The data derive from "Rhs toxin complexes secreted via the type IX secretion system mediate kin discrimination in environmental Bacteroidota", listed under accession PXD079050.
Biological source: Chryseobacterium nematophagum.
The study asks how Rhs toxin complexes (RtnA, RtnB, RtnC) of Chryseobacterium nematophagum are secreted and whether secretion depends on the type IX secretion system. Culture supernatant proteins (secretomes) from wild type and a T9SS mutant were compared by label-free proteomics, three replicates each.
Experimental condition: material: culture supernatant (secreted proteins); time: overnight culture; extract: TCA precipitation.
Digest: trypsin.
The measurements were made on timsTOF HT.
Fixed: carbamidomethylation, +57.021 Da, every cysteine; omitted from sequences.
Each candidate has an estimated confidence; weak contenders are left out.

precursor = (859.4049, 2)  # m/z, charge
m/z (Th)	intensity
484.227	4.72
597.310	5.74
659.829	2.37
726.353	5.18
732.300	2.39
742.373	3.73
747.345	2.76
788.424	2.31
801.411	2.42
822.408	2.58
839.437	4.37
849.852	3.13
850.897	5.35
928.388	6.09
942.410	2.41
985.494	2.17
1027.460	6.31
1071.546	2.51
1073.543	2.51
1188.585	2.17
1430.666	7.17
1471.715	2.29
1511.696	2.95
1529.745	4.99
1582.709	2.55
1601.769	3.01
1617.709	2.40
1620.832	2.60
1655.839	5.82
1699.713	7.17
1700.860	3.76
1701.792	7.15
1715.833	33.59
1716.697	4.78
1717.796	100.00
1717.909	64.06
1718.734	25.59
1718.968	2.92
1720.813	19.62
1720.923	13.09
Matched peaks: 484.227 [y(4)], 597.310 [y(5)], 726.353 [y(6)], 839.437 [y(7)], 1073.543 [y(9)], 1430.666 [y(12)], 1529.745 [y(13)], 732.300 [b(7)], 822.408 [y(7)-17], 850.897 [parent-17^2], 1717.796 [parent]
Plausible peptides:
* GMVDQNSFLELHGDR (prob. 90%)
Modifications: none
Formula: C72H112N22O25S
Calculated monoisotopic mass: 1716.7890 Da
Precursor error: +3.7 ppm
Share of listed intensity explained: 37%
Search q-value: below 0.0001
Protein: Acetyl-coenzyme A carboxylase carboxyl transferase subunit alpha (accA, A0A3M7L618)
Protein positions: 76-90
Residues whose order the peaks leave open: G1-M2, D4-N6, H12-R15